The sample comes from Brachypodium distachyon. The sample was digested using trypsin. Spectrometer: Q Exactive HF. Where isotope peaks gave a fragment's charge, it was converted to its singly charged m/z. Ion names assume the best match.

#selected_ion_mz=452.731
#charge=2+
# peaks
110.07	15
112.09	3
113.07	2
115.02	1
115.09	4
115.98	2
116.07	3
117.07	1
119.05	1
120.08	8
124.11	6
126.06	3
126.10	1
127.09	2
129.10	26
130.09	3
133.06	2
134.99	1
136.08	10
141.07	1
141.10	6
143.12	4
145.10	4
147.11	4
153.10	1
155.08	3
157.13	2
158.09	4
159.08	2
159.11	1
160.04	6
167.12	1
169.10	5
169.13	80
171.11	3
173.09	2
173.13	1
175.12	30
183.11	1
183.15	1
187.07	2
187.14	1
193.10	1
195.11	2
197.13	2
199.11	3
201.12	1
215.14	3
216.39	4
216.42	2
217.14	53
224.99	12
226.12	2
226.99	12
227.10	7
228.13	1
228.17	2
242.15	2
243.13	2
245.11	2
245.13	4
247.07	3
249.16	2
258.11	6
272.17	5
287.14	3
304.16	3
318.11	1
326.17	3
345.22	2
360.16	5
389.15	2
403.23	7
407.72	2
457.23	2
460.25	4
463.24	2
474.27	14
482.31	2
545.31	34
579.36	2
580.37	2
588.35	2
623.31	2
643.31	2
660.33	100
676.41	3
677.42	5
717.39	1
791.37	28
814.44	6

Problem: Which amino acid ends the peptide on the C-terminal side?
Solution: Residue: arginine (R).

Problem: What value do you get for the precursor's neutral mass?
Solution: The m/z less the proton mass (1.00728), all multiplied by 2, is 903.447 Da.

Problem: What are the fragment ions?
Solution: y1 = 175.12 | y2 = 304.16 | y3 = 403.23 | y4 = 474.27 | y5 = 545.31 | y6 = 660.33 | y7 = 791.37 | b2 = 245.13 | b3 = 360.16 | y1-17 = 158.09 | y2-17 = 287.14 | y6-17 = 643.31 | a2 = 217.14 | internal AV-28 = 143.12 | internal DA-28 = 159.08 | internal AV = 171.11 | internal DA = 187.07 | internal AAV = 242.15 | internal MD = 247.07 | internal DAA = 258.11 | internal MDA = 318.11 | internal MDAA = 389.15 | Imm-R-17 = 112.09

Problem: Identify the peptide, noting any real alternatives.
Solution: LMDAAVER
Certainty: high

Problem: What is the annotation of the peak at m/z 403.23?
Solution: At m/z 403.23 the ion is y3, which denotes the last 3 residues (VER), charge 1+.